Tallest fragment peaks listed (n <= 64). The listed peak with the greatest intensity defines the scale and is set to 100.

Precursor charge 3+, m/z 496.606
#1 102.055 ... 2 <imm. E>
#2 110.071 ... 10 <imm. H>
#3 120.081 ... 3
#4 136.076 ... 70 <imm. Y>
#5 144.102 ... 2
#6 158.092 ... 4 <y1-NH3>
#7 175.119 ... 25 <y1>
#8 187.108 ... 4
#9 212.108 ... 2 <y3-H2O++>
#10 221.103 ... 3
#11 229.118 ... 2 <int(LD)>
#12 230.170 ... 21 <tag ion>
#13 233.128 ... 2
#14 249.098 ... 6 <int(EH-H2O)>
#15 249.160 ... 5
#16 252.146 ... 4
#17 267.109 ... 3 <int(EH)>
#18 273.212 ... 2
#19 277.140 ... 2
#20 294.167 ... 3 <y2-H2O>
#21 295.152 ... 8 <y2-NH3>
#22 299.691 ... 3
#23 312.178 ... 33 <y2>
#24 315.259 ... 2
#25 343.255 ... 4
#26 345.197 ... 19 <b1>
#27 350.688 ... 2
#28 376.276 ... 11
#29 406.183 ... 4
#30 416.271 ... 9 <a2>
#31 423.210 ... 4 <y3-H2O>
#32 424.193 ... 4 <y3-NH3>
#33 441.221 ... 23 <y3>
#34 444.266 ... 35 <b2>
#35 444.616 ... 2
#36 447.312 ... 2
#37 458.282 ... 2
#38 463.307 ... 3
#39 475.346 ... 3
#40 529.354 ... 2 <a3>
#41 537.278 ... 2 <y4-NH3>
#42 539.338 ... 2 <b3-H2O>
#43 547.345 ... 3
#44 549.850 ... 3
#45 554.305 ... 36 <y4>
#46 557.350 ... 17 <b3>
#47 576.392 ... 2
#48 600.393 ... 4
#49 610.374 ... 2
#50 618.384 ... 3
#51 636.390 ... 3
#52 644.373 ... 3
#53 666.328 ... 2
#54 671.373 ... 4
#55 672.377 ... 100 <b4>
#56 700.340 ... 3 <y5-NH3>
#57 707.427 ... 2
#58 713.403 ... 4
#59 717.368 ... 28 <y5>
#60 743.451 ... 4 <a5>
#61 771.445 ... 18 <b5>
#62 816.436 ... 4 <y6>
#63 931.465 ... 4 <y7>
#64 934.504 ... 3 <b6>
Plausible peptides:
1. [+229.1629]-DVLDVYIEHR, firm
Formula: C64[13C]4H107N16[15N]O20 | Calculated monoisotopic mass: 1486.7983 Da | Matched intensity: 84% | Bond coverage: 9 of 9 | Species: Rattus norvegicus | Order not fixed by the main ion series: none

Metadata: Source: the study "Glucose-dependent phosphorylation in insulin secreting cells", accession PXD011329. Sample species: Rattus norvegicus. Conditions of this sample: strain: INS-1E; material: cell lysate; medium: Krebs-Ringer bicarbonate HEPES buffer; multiplexed conditions: high glucose 16.7 mM and low glucose 2.5 mM at 5, 30 and 60 min. enzyme=trypsin. Measurements were performed with LTQ Orbitrap Elite as the instrument.